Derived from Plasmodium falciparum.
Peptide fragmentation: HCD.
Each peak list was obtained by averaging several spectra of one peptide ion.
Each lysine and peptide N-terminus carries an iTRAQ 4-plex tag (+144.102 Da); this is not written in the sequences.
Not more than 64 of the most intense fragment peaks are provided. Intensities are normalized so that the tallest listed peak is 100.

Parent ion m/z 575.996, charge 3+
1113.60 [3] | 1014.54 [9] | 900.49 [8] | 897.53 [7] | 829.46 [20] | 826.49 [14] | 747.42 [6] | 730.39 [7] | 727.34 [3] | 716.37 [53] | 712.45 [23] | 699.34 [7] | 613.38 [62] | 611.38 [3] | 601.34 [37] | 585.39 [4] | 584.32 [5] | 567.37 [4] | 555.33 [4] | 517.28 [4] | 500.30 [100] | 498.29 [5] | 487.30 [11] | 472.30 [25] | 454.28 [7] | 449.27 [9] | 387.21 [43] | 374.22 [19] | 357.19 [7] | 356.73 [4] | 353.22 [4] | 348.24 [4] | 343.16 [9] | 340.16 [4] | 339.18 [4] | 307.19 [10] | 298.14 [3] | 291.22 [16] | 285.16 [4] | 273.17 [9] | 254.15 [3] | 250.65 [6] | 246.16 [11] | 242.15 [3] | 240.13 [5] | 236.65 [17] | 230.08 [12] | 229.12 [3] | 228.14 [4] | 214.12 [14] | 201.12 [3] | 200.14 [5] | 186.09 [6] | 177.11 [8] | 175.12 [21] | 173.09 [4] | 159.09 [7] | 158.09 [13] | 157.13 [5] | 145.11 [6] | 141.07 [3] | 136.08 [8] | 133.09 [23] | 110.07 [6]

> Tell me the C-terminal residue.
R (arginine).

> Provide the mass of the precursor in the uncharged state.
First m/z − 1.00728, then × 3: 1724.966 Da.

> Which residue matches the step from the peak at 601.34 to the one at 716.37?
A difference of 115.03 is observed; it matches aspartate (D), residue mass 115.03.

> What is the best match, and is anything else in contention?
QNIIVNALDNIQAR
Confidence in the match: 99%
Other candidates: none close

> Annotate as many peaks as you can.
intact tag (145.11); y1-NH3 (158.09); y1 (175.12); internal NA (186.09); internal LD-CO (201.12); internal VN (214.12); internal LD (229.12); internal DN (230.08); internal IQ (242.15); y2 (246.16); b1 (273.17); internal VNA (285.16); internal LDN (343.16); y3-NH3 (357.19); y3 (374.22); b2 (387.21); a3 (472.30); y4 (487.30); b3 (500.30); y5-NH3 (584.32); a4 (585.39); y5 (601.34); b4 (613.38); y6-NH3 (699.34); b5 (712.45); y6 (716.37); b6 (826.49); y7 (829.46); b7 (897.53); y8 (900.49); y9 (1014.54); y10 (1113.60)

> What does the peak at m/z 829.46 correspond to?
The peak at m/z 829.46 is y7: the last 7 residues (LDNIQAR), charge 1+.

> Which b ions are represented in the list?
b1, b2, b3, b4, b5, b6 and b7.

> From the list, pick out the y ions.
y1, y2, y3, y4, y5, y6, y7, y8, y9 and y10.